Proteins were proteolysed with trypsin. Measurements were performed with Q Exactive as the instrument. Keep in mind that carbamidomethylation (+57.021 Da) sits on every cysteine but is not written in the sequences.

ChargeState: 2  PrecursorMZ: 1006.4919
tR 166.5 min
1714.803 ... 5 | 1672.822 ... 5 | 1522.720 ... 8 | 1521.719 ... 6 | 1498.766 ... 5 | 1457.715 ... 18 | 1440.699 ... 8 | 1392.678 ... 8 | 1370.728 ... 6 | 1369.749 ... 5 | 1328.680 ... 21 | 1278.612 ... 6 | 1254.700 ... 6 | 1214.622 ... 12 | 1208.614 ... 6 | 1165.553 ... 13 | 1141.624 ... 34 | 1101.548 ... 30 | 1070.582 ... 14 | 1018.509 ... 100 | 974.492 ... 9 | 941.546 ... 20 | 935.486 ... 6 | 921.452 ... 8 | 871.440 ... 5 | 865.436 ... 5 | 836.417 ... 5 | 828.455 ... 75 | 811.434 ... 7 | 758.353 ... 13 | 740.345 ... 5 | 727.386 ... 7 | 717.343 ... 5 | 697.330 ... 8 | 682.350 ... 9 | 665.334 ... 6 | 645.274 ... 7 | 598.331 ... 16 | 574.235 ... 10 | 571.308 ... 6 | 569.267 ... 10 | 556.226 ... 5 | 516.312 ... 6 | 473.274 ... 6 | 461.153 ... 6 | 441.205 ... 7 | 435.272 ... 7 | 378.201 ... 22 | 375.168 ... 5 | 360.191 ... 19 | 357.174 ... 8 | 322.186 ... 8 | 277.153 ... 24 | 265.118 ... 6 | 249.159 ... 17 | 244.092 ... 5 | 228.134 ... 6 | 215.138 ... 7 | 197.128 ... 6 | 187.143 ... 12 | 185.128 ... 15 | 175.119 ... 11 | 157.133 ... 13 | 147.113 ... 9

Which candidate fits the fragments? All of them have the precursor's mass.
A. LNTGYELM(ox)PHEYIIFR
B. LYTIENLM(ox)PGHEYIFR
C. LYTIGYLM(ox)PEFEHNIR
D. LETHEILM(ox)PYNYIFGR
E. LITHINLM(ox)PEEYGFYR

B
Count of matched b and y ions: 4 for A, 13 for B, 4 for C, 1 for D and 1 for E.

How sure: highly likely, 90%
Assigned peaks: y1 175.119, y2 322.186, y3 435.272, y4 598.331, y5 727.386, y7 921.452, y8 1018.509, y9 1165.553, y10 1278.612, y11 1392.678, y12 1521.719, b2 277.153, b3 378.201, y9-CH4SO 1101.548, y10-CH4SO 1214.622, y11-CH4SO 1328.680, y12-CH4SO 1457.715, b3-H2O 360.191, b4-H2O 473.274, b6-NH3 717.343, b14-H2O 1672.822, a2 249.159, int IEN 357.174, int NLM(ox) 375.168, int PGHEYI 697.330, y12+i 1522.720